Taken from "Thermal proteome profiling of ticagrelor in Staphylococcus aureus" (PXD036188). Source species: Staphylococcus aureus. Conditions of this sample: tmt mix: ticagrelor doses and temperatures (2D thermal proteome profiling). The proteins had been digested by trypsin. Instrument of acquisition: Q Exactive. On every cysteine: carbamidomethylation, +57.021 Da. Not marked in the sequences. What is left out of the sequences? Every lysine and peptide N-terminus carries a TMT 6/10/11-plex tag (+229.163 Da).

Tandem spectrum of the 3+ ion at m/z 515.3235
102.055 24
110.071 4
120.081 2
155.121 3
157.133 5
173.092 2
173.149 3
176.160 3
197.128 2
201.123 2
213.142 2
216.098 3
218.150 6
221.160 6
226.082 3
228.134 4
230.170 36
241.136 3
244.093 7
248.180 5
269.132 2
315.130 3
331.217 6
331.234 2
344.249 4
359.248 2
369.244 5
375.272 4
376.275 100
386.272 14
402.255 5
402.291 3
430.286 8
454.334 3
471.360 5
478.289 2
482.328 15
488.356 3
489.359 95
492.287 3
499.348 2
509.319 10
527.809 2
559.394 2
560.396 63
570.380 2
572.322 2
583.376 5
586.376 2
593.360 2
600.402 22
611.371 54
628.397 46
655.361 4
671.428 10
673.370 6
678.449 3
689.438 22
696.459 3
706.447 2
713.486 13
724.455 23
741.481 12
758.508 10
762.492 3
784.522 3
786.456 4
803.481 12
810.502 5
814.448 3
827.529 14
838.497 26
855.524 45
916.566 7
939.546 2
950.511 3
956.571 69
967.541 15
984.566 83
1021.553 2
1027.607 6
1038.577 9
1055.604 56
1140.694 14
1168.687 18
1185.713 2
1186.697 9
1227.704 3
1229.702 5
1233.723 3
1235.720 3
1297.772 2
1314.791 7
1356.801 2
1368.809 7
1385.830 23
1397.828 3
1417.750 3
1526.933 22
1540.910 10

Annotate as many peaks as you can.
376.275  y1 +K
489.359  y2 +L
560.396  y3 +A
689.438  y4 +E
803.481  y5 +N
916.566  y6 +L
386.272  b1 +R
628.397  b3 +LE
741.481  b4 +L
855.524  b5 +N
984.566  b6 +E
1055.604  b7 +A
1168.687  b8 +L
359.248  y1-NH3
671.428  y4-H2O
786.456  y5-NH3
482.328  b2-NH3
611.371  b3-NH3
724.455  b4-NH3
838.497  b5-NH3
967.541  b6-NH3
1038.577  b7-NH3
471.360  a2
600.402  a3
713.486  a4
827.529  a5
956.571  a6
1027.607  a7
1140.694  a8
509.319  precursor-H2O+++
216.098  int NE-CO
226.082  int NE-H2O
228.134  int LN
244.093  int NE
315.130  int NEA
102.055  Imm-E
230.170  tag ion

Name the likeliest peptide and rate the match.
RLELNEALK
Estimated confidence: confident, 99%

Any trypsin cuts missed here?
Yes, 1; the enzyme did not cut after R1.